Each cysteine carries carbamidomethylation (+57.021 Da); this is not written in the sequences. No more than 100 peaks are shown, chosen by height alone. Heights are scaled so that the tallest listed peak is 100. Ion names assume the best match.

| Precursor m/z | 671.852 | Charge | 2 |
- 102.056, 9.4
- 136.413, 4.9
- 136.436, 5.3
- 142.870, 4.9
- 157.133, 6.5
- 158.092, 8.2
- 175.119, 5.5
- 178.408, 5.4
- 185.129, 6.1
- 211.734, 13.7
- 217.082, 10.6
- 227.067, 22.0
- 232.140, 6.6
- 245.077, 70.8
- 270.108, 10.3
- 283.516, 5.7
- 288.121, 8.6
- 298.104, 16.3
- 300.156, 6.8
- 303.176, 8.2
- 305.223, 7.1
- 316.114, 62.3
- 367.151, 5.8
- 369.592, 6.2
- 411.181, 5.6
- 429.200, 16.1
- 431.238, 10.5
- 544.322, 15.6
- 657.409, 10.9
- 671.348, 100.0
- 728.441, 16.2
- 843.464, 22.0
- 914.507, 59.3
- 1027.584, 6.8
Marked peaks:
175.12	y1 +R
232.14	y2 +G
303.18	y3 +A
431.24	y4 +Q
544.32	y5 +L
657.41	y6 +L
728.44	y7 +A
843.46	y8 +D
914.51	y9 +A
1027.58	y10 +L
245.08	b2 +[Acetyl]-SD
316.11	b3 +A
429.20	b4 +L
158.09	y1-NH3
227.07	b2-H2O
298.10	b3-H2O
411.18	b4-H2O
102.06	a1
217.08	a2
288.12	a3
157.13	internal AL-CO
185.13	internal AL
300.16	internal DAL
Leading candidate: [Acetyl]-SDALADALLQAGR - high, 85%
Modifications: acetylation on the N-terminus
Formula: C56H95N17O21
Share of listed intensity explained: 71%
Backbone bonds with an ion: 11 of 12
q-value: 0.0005
From protein: Probable cytosol aminopeptidase (pepA, Q0K7F5)
Residues: 413-425
Protein's organism: Cupriavidus necator
Observed mass: 1341.689 Da
Order not shown by the fragments: S1-D2

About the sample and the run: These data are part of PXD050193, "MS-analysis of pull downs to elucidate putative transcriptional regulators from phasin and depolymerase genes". The sample was obtained from Cupriavidus necator H16. Experimental condition: strain: Re2058/pCB113 (derived from H16); material: promoter pull-down eluate from crude protein extract; medium: mineral salts medium with canola oil and urea; treatment: promoter DNA pull-down. Protein cleavage by trypsin. Instrument used: Q Exactive HF. Peaks come from MaxQuant's processed lists, in which most multiply charged fragments are given as 1+.